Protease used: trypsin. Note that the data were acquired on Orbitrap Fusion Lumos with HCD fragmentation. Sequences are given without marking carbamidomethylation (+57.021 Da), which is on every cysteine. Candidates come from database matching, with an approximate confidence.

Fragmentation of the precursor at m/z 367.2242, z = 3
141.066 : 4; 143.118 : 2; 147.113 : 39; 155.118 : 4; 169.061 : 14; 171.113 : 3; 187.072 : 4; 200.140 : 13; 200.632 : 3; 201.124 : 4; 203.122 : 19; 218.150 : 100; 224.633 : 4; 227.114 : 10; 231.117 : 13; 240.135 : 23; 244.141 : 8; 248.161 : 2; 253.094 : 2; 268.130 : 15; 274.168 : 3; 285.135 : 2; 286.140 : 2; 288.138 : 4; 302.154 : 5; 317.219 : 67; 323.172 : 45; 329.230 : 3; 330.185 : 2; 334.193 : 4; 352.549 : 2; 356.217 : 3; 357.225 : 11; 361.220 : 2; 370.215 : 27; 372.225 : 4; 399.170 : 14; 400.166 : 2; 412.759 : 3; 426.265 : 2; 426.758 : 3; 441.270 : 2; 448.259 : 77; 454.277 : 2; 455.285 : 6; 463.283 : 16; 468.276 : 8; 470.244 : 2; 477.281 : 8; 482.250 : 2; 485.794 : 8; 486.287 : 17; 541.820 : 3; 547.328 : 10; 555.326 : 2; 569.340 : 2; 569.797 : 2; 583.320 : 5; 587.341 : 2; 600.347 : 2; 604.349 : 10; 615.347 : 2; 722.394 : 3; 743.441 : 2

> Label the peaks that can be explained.
- y1 +K, 147.113
- y2 +T, 248.161
- y6, 743.441
- y6^2, 372.225
- b2 +SR, 244.141
- b3 +L, 357.225
- b4 +P, 454.277
- b5 +E, 583.320
- b6^2 +R, 370.215
- b7^2 +I, 426.758
- b8^2 +T, 477.281
- b2-NH3, 227.114
- b6-NH3, 722.394
- b8-H2O^2, 468.276
- a3, 329.230
- a5, 555.326
- precursor-H2O^3, 361.220

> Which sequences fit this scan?
1) SRLPERITK [0.99]
Further peaks fit a co-eluting peptide: EGVMVAK/2 at m/z 367.20, with b2 187.072, y2 218.150, b3 286.140, y3 317.219, y4 448.259, y5 547.328, y6 604.349